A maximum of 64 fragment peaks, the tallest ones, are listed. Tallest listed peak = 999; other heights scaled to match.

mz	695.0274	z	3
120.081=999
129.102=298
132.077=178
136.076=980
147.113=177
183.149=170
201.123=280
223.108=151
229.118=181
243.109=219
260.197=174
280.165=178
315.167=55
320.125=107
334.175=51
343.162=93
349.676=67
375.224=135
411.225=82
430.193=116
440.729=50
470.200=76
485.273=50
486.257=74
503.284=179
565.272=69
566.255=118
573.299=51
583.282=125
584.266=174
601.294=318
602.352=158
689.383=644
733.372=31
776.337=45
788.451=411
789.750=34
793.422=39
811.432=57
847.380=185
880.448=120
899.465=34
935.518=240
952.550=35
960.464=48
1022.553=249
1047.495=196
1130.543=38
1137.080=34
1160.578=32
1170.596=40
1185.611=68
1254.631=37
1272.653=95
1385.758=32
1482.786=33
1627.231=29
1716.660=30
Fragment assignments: imm(F) 120.081 | imm(Y) 136.076 | y6 689.383 | y7 788.451 | b6 601.294 | y1-18 129.102 | int LS 201.123 | y9 1022.553 | y8 935.518 | b2 243.109 | int DL 229.118 | y4 503.284 | y1 147.113 | b6-17 584.266 | y2 260.197 | y5 602.352 | y3 375.224 | b6-18 583.282 | b9-18 880.448 | int SVQD 430.193 | y11 1272.653 | int VQD 343.162 | b5-18 470.200 | y4-17 486.257 | y10 1185.611 | b8 811.432 | int SVQ 315.167 | int SFV 334.175 | a6 573.299 | y4-18 485.273 | b8-18 793.422 | b11-18 1130.543 | y11-18 1254.631 | y13 1482.786
Proposed peptide: NQGSTLPLSYSFVSVQDLK - very high
PTMs: none; Elemental formula: C93H147N23O31; Theoretical neutral mass: 2082.0633 Da; Mass error: -1.4 ppm; Explained intensity: 78%; Bonds covered: 13 of 18; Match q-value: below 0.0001; Protein match: CST complex subunit CTC1 (CTC1, Q2NKJ3); Residues: 56-74; Organism: Homo sapiens; Precursor neutral mass: 2082.060 Da

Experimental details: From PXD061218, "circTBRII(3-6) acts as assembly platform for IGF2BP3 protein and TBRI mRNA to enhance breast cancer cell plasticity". The sample was sourced from Homo sapiens. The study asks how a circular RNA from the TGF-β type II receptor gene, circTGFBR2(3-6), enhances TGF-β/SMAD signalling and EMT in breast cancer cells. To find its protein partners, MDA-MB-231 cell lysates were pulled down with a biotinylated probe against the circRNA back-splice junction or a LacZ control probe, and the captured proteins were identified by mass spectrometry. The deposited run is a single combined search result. Sample conditions: strain: MDA-MB-231; material: cell lysate; extract: RNA pull-down with biotinylated antisense probe, on-bead tryptic digest. Proteins were digested with trypsin. The fragmentation method was HCD, and the measurements were made on Orbitrap Exploris 480.